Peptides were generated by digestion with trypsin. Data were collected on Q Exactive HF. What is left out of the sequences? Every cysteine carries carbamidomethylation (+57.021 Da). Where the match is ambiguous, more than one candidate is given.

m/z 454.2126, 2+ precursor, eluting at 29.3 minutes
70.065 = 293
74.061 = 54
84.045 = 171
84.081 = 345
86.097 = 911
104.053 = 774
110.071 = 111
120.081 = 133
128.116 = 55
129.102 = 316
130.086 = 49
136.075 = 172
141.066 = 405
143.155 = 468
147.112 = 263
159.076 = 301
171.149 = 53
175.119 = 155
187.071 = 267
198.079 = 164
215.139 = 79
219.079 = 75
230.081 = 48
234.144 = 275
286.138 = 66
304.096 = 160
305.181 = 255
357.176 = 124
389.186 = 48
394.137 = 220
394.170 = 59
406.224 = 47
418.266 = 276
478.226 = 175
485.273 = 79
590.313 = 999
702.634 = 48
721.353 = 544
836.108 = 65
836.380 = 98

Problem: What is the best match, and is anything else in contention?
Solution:
1) ADMGDLASK (prob. 99%)

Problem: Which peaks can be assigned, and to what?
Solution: 590.313 y6, 86.097 L/I immonium, 104.053 M immonium, 721.353 y7, 84.081 K-NH3 immonium, 129.102 y1-H2O, 159.076 a2, 418.266 y4, 234.144 y2, 187.071 b2, 147.112 y1, 305.181 y3, 304.096 DMG internal, 357.176 GDLA internal, 836.380 y8, 286.138 GDL internal, 130.086 y1-NH3

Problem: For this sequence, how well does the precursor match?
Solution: The expected m/z is 454.2131, making the error -1.1 ppm.

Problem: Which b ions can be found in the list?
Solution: b2.

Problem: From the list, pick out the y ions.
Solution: y1, y2, y3, y4, y6, y7 and y8.